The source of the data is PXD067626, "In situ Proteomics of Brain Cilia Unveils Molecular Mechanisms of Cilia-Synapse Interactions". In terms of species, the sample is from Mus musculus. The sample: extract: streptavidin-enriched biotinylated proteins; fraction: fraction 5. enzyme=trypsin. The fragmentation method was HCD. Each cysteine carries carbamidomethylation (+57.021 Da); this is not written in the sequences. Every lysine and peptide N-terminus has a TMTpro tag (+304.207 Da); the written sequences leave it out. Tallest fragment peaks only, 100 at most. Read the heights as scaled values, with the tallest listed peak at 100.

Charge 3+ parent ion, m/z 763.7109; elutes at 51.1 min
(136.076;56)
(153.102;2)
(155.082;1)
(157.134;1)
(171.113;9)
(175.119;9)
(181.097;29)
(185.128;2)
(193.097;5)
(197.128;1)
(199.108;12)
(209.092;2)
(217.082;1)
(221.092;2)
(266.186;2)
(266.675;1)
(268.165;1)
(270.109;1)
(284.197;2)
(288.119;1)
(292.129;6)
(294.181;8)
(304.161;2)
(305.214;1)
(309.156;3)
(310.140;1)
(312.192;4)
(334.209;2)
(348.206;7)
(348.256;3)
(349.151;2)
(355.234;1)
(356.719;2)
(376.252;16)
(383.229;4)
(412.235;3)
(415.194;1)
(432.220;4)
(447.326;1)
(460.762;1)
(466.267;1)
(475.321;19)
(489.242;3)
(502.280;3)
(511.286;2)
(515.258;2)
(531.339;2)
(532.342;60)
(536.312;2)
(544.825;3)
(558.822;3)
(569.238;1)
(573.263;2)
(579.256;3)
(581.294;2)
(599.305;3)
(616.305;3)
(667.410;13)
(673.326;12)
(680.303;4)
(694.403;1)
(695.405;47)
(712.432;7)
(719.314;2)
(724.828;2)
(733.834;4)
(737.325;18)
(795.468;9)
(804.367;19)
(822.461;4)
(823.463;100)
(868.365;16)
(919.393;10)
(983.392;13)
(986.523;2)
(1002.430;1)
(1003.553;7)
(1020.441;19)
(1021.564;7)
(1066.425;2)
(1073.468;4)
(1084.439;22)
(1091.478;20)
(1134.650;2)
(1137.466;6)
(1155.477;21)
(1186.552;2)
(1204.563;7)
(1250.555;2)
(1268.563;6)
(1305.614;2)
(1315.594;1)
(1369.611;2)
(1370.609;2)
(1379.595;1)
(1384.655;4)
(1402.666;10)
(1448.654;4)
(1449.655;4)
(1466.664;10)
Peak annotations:
175.119  y1 +R
304.161  y2 +E
432.220  y3 +Q
579.256  y4 +M[Oxidation]
680.303  y5 +T
737.325  y6 +G
868.365  y7 +M
983.392  y8 +D
1084.439  y9 +T
1155.477  y10 +A
1268.563  y11 +L
1369.611  y12 +T
1466.664  y13 +P
733.834  y13++
376.252  b1 +A
475.321  b2 +V
532.342  b3 +G
695.405  b4 +Y
823.463  b5 +Q
1021.564  b7 +PT
1134.650  b8 +L
415.194  y3-NH3
515.258  y4-CH4SO
616.305  y5-CH4SO
673.326  y6-CH4SO
719.314  y6-H2O
804.367  y7-CH4SO
919.393  y8-CH4SO
1020.441  y9-CH4SO
1066.425  y9-H2O
1091.478  y10-CH4SO
1137.466  y10-H2O
569.238  y10-H2O++
1204.563  y11-CH4SO
1250.555  y11-H2O
1305.614  y12-CH4SO
1402.666  y13-CH4SO
1448.654  y13-H2O
724.828  y13-H2O++
1003.553  b7-H2O
348.256  a1
447.326  a2
667.410  a4
795.468  a5
157.134  int LA-CO
171.113  int PT-CO
181.097  int PT-H2O
185.128  int LA
193.097  int GY-CO
199.108  int PT
217.082  int TD
221.092  int GY
270.109  int ATD-H2O
288.119  int ATD
292.129  int YQ
294.181  int PTL-H2O
312.192  int PTL
349.151  int GYQ
383.229  int PTLA
599.305  int PTLATD
136.076  immonium Y
305.214  tag ion
1370.609  y12 isotope
1449.655  y13-H2O isotope
Ranking: {"AVGYQPTLATDMGTM[Oxidation]QER": 0.99}
Modified residues: oxidation on M15 | Molecular formula: C90[13C]7H158N24[15N]2O33S2 | Theoretical neutral mass: 2288.1102 Da | Share of listed intensity explained: 89% | Cleavages seen: 17 of 17 | Protein match: ATP synthase F(1) complex catalytic subunit beta, mitochondrial (Atp5f1b, P56480) | Position in protein: 328-345 | Species: Mus musculus | Precursor neutral mass: 2288.111 Da | Specificity: one end was not made by the enzyme | Stretches of unproven order: none